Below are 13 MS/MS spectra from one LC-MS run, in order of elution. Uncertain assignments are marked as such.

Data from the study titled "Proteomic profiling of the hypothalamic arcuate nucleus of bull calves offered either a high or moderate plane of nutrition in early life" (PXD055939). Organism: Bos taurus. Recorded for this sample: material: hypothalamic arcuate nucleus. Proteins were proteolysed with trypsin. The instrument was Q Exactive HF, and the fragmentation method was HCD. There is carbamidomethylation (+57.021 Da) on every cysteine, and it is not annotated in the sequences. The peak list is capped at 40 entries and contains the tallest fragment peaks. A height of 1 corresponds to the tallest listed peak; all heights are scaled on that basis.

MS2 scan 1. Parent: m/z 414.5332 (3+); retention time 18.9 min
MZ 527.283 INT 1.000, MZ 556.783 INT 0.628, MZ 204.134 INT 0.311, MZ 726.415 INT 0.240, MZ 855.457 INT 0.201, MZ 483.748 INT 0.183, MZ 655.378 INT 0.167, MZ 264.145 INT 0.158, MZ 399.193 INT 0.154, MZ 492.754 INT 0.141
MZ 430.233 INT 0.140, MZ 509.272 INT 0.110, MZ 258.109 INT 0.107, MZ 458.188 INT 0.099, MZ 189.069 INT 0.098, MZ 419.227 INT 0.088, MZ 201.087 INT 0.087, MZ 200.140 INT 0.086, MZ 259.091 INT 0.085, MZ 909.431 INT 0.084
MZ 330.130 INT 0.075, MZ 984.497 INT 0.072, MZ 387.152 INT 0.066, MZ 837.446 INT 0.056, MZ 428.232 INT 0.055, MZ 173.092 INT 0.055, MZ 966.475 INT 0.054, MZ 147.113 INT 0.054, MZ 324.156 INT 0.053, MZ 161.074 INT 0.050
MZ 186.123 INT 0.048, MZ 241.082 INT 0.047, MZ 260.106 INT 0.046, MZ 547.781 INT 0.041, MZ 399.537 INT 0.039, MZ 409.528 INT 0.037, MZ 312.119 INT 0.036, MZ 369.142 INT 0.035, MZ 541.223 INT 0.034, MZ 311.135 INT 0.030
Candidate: no peptide assigned

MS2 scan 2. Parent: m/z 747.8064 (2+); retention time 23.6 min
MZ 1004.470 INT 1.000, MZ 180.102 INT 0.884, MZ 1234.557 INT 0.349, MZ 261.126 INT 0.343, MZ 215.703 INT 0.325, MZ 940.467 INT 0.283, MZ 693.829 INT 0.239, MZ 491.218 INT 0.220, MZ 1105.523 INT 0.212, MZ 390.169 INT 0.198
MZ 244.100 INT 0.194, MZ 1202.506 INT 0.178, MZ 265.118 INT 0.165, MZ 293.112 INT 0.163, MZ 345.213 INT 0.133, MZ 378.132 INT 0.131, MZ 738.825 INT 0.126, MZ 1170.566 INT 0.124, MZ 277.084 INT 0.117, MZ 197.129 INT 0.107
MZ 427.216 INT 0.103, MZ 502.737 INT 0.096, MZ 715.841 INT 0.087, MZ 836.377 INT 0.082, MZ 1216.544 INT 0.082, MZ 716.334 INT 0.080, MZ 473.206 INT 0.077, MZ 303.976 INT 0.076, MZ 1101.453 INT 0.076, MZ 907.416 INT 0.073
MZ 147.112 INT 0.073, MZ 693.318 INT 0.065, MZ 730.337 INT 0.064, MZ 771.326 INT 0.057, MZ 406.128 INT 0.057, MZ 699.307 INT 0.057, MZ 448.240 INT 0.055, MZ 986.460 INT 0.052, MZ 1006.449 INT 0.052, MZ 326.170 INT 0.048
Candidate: YETSDQCYTAEK, probability 90%
Modified residues: only the fixed ones
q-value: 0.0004
Stretches of unproven order: Y1-E2, S4-Q6, C7-Y8, T9-E11
Annotated peaks: y10 (1202.506), a2 (265.118), b2 (293.112), y9 (1101.453), y1 (147.112), y6 (771.326), y4 (448.240)

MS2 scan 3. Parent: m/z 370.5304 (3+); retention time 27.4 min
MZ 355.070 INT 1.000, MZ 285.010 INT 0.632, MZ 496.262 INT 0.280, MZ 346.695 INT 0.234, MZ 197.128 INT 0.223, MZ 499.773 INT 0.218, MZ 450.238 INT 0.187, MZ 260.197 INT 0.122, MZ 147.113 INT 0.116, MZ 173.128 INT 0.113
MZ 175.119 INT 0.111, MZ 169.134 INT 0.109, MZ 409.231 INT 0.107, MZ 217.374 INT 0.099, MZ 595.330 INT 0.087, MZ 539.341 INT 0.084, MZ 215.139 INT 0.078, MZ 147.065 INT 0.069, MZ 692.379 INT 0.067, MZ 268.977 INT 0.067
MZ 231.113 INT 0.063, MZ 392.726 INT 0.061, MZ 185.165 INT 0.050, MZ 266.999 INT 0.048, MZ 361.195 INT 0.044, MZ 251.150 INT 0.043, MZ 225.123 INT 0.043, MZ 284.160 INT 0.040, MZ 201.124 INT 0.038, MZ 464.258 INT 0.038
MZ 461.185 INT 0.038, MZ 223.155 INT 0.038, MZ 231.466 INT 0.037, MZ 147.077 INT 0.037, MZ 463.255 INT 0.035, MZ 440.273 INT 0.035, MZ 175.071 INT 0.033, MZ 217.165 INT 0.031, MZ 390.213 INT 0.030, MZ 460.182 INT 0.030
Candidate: ELSSPVSPHR picked at isotope +1, probability 99%
Modified residues: none
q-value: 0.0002
Stretches of unproven order: E1-S3, P8-H9
Annotated peaks: y4 (496.262), y6²⁺ (346.695), y1 (175.119), y3 (409.231), y5 (595.330), a2 (215.139), y6 (692.379), b2-H2O (225.123), internal SPV (284.160), y7²⁺ (390.213)

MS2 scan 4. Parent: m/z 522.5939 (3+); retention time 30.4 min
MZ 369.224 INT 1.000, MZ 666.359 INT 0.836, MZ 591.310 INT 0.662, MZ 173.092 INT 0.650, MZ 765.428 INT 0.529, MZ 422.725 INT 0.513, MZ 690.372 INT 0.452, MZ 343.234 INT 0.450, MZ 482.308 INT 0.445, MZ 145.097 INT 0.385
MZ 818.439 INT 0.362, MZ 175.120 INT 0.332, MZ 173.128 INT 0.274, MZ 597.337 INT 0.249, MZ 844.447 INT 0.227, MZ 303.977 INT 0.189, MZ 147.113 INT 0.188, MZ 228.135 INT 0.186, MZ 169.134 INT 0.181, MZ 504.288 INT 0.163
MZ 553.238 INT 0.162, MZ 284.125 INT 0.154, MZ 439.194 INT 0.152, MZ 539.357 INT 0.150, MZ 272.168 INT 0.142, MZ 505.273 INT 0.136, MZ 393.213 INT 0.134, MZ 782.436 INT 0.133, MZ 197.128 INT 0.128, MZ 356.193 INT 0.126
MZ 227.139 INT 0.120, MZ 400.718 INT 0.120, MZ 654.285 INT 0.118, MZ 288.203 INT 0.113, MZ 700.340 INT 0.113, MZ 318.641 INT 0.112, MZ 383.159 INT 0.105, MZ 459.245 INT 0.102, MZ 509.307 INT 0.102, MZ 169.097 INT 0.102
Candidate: HSDVNTEENPVPVK picked at isotope +1, probability 99%
Modified residues: none
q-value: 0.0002
Stretches of unproven order: H1-V4, E8-N9, P10-V11, P12-V13
Annotated peaks: y3 (343.234), y1 (147.113), b5 (553.238), b4 (439.194), y5 (539.357), y7 (782.436), b6 (654.285), b6-H2O²⁺ (318.641), b7-H2O²⁺ (383.159)

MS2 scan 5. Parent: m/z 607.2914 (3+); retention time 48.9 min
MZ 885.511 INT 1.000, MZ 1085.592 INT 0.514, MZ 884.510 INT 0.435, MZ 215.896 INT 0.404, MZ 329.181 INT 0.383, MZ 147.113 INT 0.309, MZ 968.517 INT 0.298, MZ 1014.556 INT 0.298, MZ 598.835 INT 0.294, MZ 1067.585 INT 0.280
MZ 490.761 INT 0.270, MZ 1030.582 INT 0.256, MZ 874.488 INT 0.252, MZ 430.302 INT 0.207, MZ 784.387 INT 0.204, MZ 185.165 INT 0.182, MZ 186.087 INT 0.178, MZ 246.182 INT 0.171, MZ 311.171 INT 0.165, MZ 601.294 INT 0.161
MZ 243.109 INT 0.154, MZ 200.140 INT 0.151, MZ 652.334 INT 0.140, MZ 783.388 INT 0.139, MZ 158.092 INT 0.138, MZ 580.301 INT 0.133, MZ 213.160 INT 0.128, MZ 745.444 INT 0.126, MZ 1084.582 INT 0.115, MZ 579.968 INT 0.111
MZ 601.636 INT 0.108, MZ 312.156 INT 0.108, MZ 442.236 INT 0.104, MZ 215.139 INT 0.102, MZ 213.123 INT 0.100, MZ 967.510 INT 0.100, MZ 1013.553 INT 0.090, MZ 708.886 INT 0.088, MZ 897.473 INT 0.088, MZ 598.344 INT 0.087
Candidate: unknown

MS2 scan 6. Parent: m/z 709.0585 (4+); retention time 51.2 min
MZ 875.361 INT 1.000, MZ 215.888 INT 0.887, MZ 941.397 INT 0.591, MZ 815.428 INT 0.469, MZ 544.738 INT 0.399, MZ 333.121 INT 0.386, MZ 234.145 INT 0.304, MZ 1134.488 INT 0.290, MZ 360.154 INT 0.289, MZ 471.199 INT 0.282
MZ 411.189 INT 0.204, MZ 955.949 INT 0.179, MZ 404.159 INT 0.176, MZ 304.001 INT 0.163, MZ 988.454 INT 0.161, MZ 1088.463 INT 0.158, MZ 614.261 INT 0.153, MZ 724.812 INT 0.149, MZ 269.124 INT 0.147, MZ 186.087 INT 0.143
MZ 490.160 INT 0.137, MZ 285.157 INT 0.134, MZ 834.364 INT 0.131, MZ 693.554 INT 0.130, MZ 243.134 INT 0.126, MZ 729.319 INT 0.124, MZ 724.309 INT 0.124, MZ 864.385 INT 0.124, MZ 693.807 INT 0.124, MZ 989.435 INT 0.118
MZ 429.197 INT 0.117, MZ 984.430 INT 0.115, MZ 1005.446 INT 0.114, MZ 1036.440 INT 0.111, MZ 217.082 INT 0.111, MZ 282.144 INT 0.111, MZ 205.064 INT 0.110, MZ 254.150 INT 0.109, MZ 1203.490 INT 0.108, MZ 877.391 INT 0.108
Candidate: M(ox)GQAGSTISNSHAQPFDFPDDHQN(deam)SK, probability 75% or M(ox)GQAGSTISNSHAQPFDFPDDHQ(deam)NSK, probability 15%
Annotated peaks (top candidate): y8 (941.397), y9²⁺ (544.738), b3 (333.121), y2 (234.145), y20-H2O²⁺ (1134.488), internal PFD (360.154), y8²⁺ (471.199), b4 (404.159), y9 (1088.463), y12²⁺ 13C (724.812), b3-CH4SO (269.124), internal GQ (186.087), y23³⁺ (834.364), y6 (729.319), y12²⁺ (724.309), b14²⁺ (693.807), y18²⁺ (1036.440), b2 (205.064), y10 (1203.490)

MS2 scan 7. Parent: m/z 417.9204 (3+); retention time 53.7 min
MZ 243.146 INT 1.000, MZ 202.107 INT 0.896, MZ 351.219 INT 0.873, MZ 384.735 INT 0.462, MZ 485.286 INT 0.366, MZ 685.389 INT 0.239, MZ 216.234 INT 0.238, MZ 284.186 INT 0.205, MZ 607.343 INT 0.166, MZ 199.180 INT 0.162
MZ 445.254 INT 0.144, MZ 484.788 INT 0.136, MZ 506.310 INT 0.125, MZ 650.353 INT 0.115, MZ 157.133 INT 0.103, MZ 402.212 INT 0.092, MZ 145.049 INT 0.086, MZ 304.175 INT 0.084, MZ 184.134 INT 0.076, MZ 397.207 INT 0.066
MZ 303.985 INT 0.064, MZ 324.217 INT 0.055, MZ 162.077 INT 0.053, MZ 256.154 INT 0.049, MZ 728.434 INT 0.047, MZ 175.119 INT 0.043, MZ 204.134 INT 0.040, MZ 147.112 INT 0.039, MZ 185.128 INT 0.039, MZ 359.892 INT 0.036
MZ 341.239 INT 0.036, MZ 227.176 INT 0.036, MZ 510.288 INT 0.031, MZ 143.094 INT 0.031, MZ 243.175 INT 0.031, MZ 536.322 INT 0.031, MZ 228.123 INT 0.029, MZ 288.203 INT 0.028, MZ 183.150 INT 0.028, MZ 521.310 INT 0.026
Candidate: ALPDGPVTIVLR picked at isotope +1, probability 45%
Annotated peaks: y9²⁺ (485.286), b7 (650.353), a2 (157.133), b4 (397.207), y1 (175.119), b2 (185.128), y2 (288.203)

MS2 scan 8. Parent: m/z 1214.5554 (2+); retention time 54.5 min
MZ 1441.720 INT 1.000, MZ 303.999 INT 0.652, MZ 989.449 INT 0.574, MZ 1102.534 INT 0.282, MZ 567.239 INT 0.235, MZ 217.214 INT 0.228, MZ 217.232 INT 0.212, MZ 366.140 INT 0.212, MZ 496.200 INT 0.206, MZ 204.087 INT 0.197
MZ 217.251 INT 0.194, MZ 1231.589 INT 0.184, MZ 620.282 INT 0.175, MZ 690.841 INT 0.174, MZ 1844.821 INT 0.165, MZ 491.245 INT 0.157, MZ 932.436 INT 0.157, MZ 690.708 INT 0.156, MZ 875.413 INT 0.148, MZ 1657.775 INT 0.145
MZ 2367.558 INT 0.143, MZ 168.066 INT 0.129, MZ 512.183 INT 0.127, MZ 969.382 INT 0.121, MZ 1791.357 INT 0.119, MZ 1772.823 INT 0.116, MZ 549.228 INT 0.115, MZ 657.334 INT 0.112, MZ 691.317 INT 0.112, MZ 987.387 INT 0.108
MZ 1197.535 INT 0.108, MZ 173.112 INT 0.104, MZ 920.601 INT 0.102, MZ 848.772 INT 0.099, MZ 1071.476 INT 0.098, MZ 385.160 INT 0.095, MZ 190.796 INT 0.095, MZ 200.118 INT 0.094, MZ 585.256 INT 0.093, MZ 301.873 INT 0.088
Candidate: ETGPEAADSEPLELGGP(ox)AAESEQK, probability 75%
Annotated peaks: y14 (1441.720), y10 (989.449), y11 (1102.534), b6-H2O (567.239), b5-H2O (496.200), y12 (1231.589), y5 (620.282), y4 (491.245), y9 (932.436), y8 (875.413), y16 (1657.775), b10-H2O (969.382), y17 (1772.823), y6 (691.317), b10 (987.387), b12 (1197.535), b6 (585.256)

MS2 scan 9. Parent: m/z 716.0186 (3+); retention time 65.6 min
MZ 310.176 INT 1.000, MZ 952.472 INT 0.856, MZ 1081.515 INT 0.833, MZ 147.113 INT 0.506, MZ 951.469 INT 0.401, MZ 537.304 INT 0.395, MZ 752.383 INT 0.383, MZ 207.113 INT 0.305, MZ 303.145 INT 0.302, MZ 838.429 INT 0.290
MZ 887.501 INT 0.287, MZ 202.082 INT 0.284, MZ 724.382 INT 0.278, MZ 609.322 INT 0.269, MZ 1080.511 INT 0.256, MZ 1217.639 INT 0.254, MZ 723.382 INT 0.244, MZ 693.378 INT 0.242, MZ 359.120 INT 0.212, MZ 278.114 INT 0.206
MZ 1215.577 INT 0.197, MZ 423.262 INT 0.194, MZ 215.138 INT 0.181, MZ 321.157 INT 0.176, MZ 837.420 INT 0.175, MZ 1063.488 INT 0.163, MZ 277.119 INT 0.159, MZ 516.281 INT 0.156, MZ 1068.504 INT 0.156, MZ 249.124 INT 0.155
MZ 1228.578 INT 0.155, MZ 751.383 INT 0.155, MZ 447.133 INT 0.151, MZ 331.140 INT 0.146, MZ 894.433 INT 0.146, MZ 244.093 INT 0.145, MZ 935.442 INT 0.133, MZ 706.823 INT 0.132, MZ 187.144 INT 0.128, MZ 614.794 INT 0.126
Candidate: YNADISTYPLENAPIGHNR picked at isotope +1, probability 60% or PKCGRMISFSSGGENPHGVK picked at isotope +1, probability 10%
Annotated peaks (top candidate): y11²⁺ (609.322), y11 (1217.639), y6 (693.378), b2 (278.114), a3 (321.157), b3-H2O (331.140)

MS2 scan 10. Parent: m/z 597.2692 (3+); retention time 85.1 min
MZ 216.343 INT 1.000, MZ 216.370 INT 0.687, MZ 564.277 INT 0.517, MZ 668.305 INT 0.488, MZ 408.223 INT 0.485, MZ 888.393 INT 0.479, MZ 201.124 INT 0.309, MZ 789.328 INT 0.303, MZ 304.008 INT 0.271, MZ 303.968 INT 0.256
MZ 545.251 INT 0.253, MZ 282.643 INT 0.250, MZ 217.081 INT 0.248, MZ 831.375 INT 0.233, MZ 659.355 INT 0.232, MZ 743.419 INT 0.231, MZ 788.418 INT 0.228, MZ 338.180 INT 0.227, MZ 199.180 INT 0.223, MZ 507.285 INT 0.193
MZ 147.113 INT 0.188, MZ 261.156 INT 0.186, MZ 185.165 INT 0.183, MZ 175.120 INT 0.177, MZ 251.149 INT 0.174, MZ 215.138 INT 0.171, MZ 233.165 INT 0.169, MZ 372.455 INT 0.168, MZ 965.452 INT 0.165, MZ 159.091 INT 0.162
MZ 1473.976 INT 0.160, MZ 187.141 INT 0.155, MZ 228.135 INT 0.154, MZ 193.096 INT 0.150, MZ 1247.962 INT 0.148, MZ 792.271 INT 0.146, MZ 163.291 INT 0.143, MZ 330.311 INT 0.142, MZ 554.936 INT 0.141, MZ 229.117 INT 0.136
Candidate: not identified

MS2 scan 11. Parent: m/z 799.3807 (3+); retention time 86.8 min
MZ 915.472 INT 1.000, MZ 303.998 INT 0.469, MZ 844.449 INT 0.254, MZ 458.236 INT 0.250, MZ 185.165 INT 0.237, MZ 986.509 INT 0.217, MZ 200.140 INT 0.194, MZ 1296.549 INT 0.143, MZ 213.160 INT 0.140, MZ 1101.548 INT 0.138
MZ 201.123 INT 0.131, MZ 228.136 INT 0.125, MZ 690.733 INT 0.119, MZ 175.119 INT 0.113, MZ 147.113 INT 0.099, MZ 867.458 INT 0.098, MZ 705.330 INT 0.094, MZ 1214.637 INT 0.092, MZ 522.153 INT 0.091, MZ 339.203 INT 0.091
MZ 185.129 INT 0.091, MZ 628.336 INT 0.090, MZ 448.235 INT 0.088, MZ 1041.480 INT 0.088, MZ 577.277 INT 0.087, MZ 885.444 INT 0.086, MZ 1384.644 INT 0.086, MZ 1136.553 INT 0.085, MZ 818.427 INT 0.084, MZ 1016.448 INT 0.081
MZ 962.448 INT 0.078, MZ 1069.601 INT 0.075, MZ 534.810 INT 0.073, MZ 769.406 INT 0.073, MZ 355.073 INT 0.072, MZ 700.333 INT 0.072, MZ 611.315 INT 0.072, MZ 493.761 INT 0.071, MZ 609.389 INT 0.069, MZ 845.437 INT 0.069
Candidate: LVATDGAFSM(ox)DGDIAPLQEICR picked at isotope +1, probability 99%
Modified residues: oxidation on M10
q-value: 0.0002
Stretches of unproven order: L1-V2, A3-A7, F8-G12, I20-C21
Annotated peaks: y7 (915.472), y7²⁺ (458.236), a2 (185.165), y8 (986.509), b13 (1296.549), b2 (213.160), y1 (175.119), y5 (705.330), y10 (1214.637), internal PLQ (339.203), internal IA (185.129), b7 (628.336), y3 (448.235), y4 (577.277), y6 (818.427), y8²⁺ (493.761)

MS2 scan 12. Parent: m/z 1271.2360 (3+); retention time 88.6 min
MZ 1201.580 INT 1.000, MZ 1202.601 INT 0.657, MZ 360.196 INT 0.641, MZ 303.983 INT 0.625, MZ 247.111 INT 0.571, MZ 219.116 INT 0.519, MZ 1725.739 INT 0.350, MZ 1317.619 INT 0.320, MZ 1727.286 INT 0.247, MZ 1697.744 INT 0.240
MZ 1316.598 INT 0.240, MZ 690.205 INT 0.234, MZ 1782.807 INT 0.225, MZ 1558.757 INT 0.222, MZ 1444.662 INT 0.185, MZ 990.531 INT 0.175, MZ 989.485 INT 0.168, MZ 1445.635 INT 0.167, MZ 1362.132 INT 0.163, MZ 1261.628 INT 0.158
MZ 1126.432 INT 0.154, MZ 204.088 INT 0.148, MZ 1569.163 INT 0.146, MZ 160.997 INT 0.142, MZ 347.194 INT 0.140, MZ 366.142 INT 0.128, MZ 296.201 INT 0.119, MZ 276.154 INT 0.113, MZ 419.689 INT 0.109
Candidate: M(ox)VLGGAQADDAGTYHCTATEWIQDPDGSWAQIAEK picked at isotope +3, probability 30% or M(ox)VLGGAQADDAGTYHCTATEWIQ(deam)DPDGSWAQIAEK picked at isotope +2, probability 25%
Annotated peaks (top candidate): y11 (1201.580), b3 (360.196), b2 (247.111), a2 (219.116), y12 (1316.598), y13 (1444.662), y9 (989.485), y3 (347.194), y2 (276.154)

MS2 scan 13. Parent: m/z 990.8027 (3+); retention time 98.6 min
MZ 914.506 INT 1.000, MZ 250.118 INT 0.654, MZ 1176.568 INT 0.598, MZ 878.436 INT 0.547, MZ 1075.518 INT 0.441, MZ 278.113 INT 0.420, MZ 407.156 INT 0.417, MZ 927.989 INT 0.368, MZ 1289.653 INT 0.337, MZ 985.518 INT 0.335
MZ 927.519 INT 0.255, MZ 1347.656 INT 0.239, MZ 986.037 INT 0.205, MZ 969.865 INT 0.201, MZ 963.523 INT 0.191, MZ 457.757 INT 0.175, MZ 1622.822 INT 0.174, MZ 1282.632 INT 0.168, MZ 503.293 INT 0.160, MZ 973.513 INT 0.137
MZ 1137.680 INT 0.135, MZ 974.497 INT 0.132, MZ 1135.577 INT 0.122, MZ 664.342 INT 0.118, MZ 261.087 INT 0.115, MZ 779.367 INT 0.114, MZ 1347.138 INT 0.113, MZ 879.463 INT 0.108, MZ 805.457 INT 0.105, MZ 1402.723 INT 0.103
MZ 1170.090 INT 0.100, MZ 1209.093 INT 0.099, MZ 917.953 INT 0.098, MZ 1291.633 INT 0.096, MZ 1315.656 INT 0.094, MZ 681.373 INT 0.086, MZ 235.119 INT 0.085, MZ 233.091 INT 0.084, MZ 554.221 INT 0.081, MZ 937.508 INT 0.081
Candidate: NYEFM(ox)WNPHLGYILTCPSN(deam)LGTGLR, probability 50%
Annotated peaks: a2 (250.118), y11 (1176.568), y10 (1075.518), b2 (278.113), b3 (407.156), y17-H2O²⁺ (927.989), y12 (1289.653), y18²⁺ (985.518), y15 (1622.822), y22²⁺ (1282.632), y5 (503.293), y20²⁺ (1135.577), b2-NH3 (261.087), y23²⁺ (1347.138), y13 (1402.723), y21²⁺ (1209.093), internal PHLGYI (681.373), internal PH (235.119), b4 (554.221)